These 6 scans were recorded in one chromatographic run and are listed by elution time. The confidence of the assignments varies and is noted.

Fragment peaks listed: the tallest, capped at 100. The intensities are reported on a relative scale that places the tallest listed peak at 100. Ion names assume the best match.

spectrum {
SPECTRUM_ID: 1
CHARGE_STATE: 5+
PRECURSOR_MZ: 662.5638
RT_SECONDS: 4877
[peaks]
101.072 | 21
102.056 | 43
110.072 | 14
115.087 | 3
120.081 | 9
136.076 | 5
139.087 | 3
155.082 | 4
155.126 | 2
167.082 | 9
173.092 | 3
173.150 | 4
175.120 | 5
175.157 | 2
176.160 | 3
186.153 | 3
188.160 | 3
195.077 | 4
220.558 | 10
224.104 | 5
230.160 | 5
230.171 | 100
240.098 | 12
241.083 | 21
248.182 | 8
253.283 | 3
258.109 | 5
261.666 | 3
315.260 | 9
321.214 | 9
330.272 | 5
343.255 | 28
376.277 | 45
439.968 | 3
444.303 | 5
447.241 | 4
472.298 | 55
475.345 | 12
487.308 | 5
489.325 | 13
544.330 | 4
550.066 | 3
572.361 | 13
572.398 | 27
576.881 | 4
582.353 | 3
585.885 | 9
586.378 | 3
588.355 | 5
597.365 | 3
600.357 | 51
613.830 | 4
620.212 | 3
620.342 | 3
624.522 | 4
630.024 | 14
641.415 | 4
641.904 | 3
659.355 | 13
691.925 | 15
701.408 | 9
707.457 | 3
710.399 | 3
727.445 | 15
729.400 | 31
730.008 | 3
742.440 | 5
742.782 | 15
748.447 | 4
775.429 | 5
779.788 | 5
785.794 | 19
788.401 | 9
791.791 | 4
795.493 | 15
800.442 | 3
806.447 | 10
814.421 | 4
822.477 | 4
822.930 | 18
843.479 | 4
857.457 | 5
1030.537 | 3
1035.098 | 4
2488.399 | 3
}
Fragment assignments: 376.277 -> y1 +K(+229.16) | 475.345 -> y2 +V | 572.398 -> y3 +P | 447.241 -> y6(2+) +PGS(+79.97) | 343.255 -> b1 +(+229.16)-L | 472.298 -> b2 +E | 600.357 -> b3 +Q | 729.400 -> b4 +E | 857.457 -> b5 +Q | 822.930 -> b10(2+) | 641.415 -> y4-H3PO4 | 321.214 -> y4-H3PO4(2+) | 795.493 -> y6-H3PO4 | 576.881 -> y7-H3PO4(2+) | 691.925 -> y9-H3PO4(2+) | 727.445 -> y10-H3PO4(2+) | 814.421 -> b10-NH3(2+) | 315.260 -> a1 | 444.303 -> a2 | 572.361 -> a3 | 701.408 -> a4 | 155.082 -> int. PG | 173.092 -> int. AT | 240.098 -> int. EQ-H2O | 258.109 -> int. EQ | 487.308 -> int. EK(+229.16) | 544.330 -> int. GEK(+229.16) | 586.378 -> int. K(+229.16)DI | 588.355 -> int. TEK(+229.16) | 659.355 -> int. GEK(+229.16)D | 101.072 -> Imm-Q | 102.056 -> Imm-E | 230.171 -> whole tag
Sequences that fit: {"(+229.16)-LEQEQEGEK(+229.16)DIATEK(+229.16)PGS(+79.97)PVK(+229.16)": "99%"}

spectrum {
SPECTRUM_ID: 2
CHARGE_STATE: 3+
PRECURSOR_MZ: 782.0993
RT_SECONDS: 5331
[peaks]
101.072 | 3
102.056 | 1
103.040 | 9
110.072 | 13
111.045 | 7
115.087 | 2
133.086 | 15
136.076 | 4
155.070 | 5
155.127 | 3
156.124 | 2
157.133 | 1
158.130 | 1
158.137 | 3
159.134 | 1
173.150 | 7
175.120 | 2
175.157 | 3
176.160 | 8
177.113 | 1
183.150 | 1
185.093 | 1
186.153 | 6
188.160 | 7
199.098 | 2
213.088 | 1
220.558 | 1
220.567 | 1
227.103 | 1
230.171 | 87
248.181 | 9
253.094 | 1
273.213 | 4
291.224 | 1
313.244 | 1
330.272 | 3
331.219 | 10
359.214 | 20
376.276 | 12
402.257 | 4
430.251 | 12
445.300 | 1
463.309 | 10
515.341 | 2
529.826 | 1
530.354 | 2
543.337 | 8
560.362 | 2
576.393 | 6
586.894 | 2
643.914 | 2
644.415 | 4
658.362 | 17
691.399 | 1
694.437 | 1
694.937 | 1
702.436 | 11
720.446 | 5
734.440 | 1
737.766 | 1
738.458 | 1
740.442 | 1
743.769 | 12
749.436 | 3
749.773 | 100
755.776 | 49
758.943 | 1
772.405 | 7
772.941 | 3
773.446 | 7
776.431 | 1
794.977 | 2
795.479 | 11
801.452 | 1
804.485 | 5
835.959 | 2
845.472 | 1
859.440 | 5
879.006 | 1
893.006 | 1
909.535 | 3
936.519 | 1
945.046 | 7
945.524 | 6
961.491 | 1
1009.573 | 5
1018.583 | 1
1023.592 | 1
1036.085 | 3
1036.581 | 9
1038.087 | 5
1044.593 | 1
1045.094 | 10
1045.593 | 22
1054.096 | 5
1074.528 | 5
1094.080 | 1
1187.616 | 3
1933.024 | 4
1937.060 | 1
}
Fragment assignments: 376.276 -> y1 +K(+229.16) | 463.309 -> y2 +S | 576.393 -> y3 +L | 359.214 -> b1 +(+229.16)-E | 430.251 -> b2 +A | 543.337 -> b3 +L | 658.362 -> b4 +D | 772.405 -> b5 +N | 859.440 -> b6 +S | 1074.528 -> b8 +TN | 1187.616 -> b9 +L | 772.941 -> b10(2+) +K(+229.16) | 801.452 -> b11(2+) +G | 445.300 -> y2-H2O | 702.436 -> y5-H3PO4 | 530.354 -> y6-H3PO4(2+) | 586.894 -> y7-H3PO4(2+) | 643.914 -> y8-H3PO4(2+) | 694.437 -> y9-H3PO4(2+) | 794.977 -> y11-H3PO4(2+) | 835.959 -> b12-H3PO4(2+) | 331.219 -> a1 | 402.257 -> a2 | 515.341 -> a3 | 749.436 -> prec-H3PO4(3+) | 102.056 -> Imm-E | 230.171 -> whole tag | 694.937 -> y9-H3PO4(2+) isotope
Sequences that fit: {"(+229.16)-EALDNSTNLK(+229.16)GS(+79.97)LSK(+229.16)": "99%"}

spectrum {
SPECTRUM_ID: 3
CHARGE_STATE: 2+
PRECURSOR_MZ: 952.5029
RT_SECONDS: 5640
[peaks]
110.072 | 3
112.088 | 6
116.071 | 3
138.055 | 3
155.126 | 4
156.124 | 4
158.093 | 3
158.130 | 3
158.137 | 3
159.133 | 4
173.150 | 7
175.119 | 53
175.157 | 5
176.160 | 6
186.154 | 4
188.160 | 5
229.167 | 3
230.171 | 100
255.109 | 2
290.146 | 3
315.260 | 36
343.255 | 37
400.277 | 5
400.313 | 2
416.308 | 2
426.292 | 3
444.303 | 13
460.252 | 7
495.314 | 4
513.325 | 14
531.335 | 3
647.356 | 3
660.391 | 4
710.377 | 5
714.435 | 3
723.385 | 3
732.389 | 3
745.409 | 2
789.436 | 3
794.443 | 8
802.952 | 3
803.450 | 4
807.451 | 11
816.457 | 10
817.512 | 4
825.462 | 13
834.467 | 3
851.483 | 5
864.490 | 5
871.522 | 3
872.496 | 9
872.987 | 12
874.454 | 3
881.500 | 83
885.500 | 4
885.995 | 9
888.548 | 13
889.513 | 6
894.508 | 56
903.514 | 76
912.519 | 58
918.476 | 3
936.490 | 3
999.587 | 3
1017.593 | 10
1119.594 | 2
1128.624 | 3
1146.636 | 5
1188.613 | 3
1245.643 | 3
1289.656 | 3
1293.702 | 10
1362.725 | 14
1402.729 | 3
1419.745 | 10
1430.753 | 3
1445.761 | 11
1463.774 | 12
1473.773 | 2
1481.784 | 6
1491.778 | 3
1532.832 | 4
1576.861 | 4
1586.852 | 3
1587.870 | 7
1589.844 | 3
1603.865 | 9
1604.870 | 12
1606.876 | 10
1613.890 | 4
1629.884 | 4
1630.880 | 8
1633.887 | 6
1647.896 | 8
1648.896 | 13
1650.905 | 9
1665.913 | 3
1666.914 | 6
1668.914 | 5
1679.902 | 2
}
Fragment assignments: 175.119 -> y1 +R | 290.146 -> y2 +D | 460.252 -> y4 +GL | 817.512 -> y5 +K(+229.16) | 888.548 -> y6 +A | 1017.593 -> y7 +E | 1146.636 -> y8 +E | 1293.702 -> y9 +F | 647.356 -> y9(2+) | 343.255 -> b1 +(+229.16)-I | 444.303 -> b2 +T | 158.093 -> y1-NH3 | 871.522 -> y6-NH3 | 999.587 -> y7-H2O | 1128.624 -> y8-H2O | 1362.725 -> y10-H3PO4 | 1463.774 -> y11-H3PO4 | 732.389 -> y11-H3PO4(2+) | 426.292 -> b2-H2O | 513.325 -> b3-H3PO4 | 660.391 -> b4-H3PO4 | 789.436 -> b5-H3PO4 | 918.476 -> b6-H3PO4 | 816.457 -> b11-H3PO4(2+) | 315.260 -> a1 | 416.308 -> a2 | 903.514 -> prec-H3PO4(2+) | 112.088 -> Imm-R-NH3 | 230.171 -> whole tag
Sequences that fit: {"(+229.16)-ITS(+79.97)FEEAK(+229.16)GLDR": "99%"}

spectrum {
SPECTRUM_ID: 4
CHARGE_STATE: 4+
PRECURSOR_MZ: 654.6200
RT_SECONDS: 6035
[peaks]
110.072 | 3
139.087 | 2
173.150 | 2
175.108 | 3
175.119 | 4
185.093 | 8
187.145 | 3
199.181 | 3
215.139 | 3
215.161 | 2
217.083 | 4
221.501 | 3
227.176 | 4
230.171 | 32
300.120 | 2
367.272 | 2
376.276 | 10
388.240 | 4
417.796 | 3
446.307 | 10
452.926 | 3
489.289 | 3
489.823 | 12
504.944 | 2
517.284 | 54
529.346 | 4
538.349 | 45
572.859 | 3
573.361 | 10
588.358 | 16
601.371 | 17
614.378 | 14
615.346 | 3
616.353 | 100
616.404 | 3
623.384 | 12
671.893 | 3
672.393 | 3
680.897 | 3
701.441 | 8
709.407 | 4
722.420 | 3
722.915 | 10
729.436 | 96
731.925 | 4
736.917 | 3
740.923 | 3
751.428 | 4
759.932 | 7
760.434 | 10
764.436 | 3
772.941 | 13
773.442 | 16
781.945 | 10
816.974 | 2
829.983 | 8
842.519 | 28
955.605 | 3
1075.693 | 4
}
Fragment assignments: 376.276 -> y1 +K(+229.16) | 367.272 -> y2(2+) +K(+229.16) | 417.796 -> y3(2+) +T | 446.307 -> y4(2+) +G | 489.823 -> y5(2+) +S | 1075.693 -> y6 +P | 538.349 -> y6(2+) | 388.240 -> b2 +(+229.16)-GT | 517.284 -> b3 +E | 616.353 -> b4 +V | 729.436 -> b5 +I | 842.519 -> b6 +I | 955.605 -> b7 +I | 529.346 -> y6-H2O(2+) | 572.859 -> y7-H3PO4(2+) | 623.384 -> y8-H3PO4(2+) | 680.897 -> y9-H3PO4(2+) | 781.945 -> y11-H3PO4(2+) | 489.289 -> a3 | 588.358 -> a4 | 701.441 -> a5 | 185.093 -> int. PS | 187.145 -> int. IT-CO | 199.181 -> int. II-CO | 215.139 -> int. IT | 217.083 -> int. TD | 227.176 -> int. II | 230.171 -> whole tag
Sequences that fit: {"(+229.16)-GTEVIIITTDTS(+79.97)PSGTK(+229.16)K(+229.16)": "95%"}

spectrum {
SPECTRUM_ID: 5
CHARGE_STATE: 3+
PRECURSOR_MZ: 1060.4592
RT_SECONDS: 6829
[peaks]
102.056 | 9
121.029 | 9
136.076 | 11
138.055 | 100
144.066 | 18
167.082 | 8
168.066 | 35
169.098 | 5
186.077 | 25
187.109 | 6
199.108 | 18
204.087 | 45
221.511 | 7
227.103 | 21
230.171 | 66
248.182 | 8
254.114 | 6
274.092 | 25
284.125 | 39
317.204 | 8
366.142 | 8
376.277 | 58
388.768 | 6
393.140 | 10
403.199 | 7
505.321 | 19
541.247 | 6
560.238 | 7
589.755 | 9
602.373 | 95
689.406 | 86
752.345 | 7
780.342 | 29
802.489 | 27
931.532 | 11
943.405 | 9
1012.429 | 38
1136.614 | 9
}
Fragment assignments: 376.277 -> y1 +K(+229.16) | 505.321 -> y2 +E | 602.373 -> y3 +P | 689.406 -> y4 +S | 802.489 -> y5 +I | 931.532 -> y6 +E | 317.204 -> b1 +(+229.16)-S | 780.342 -> b5 | 943.405 -> b6 +Y | 1012.429 -> b7-H3PO4 | 752.345 -> a5 | 199.108 -> int. PE-CO | 227.103 -> int. PE | 284.125 -> int. PEG | 560.238 -> int. PEGFE | 102.056 -> Imm-E | 136.076 -> Imm-Y | 230.171 -> whole tag
Sequences that fit: {"(+229.16)-SSC(+57.02)SEYS(+79.97)PSIES(+79.97)DPEGFEISPEK(+229.16)": "45%", "(+229.16)-SSC(+57.02)SEYS(+79.97)PS(+79.97)IESDPEGFEISPEK(+229.16)": "40%"}
Localization is not certain.

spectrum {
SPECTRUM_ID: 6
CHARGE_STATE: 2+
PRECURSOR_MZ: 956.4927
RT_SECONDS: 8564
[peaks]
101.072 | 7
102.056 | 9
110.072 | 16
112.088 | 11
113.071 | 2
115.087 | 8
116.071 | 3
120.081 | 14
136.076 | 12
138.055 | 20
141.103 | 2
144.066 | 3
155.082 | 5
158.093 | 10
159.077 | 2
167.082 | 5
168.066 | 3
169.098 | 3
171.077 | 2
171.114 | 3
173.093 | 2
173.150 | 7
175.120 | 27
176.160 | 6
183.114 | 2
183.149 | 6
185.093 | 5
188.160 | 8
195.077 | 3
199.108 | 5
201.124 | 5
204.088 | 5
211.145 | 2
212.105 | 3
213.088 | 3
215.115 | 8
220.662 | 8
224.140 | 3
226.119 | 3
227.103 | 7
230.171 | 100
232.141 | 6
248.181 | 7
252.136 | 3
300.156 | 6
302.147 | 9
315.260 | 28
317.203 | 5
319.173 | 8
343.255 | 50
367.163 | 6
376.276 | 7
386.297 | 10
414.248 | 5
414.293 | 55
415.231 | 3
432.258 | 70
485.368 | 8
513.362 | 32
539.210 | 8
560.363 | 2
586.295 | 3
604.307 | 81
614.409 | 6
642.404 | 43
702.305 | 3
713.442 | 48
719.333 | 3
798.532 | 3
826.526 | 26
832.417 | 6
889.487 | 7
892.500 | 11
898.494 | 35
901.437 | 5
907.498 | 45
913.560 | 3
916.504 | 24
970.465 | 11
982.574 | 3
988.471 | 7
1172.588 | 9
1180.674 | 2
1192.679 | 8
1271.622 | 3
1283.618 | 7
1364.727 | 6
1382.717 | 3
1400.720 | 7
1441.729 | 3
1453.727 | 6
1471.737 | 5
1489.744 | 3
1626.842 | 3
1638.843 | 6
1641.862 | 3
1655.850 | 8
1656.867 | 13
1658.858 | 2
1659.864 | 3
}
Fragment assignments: 175.120 -> y1 +R | 232.141 -> y2 +G | 319.173 -> y3 +S | 432.258 -> y4 +L | 604.307 -> y6 +GD | 719.333 -> y7 +D | 832.417 -> y8 +L | 343.255 -> b1 +(+229.16)-L | 414.293 -> b2 +A | 513.362 -> b3 +V | 642.404 -> b4 +E | 713.442 -> b5 +A | 826.526 -> b6 +L | 913.560 -> b7 +S | 158.093 -> y1-NH3 | 215.115 -> y2-NH3 | 302.147 -> y3-NH3 | 414.248 -> y4-H2O | 415.231 -> y4-NH3 | 586.295 -> y6-H2O | 702.305 -> y7-NH3 | 901.437 -> y9-H3PO4 | 988.471 -> y10-H3PO4 | 1172.588 -> y12-H3PO4 | 1471.737 -> y15-H3PO4 | 982.574 -> b8-H3PO4 | 315.260 -> a1 | 386.297 -> a2 | 485.368 -> a3 | 614.409 -> a4 | 798.532 -> a6 | 907.498 -> prec-H3PO4(2+) | 171.114 -> int. AV | 183.114 -> int. LS-H2O | 201.124 -> int. LS | 300.156 -> int. AVE | 102.056 -> Imm-E | 112.088 -> Imm-R-NH3 | 230.171 -> whole tag
Sequences that fit: {"(+229.16)-LAVEALSS(+79.97)LDGDLSGR": "98%"}

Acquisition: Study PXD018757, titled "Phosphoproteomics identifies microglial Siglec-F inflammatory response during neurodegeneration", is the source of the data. Sample: Mus musculus. Phosphoproteomics of mouse models of neurodegeneration (CK-p25, 5XFAD, Tau P301S) in hippocampus and cortex, compared with wild-type or control mice. TMT-multiplexed peptides were enriched for phosphotyrosine, MAPK/CDK substrate motifs or global phosphopeptides. Recorded for this sample: method: TMT labelled, phosphopeptide enrichment, LC-MS/MS. The proteins were cleaved with trypsin. The peptide ions were fragmented by HCD.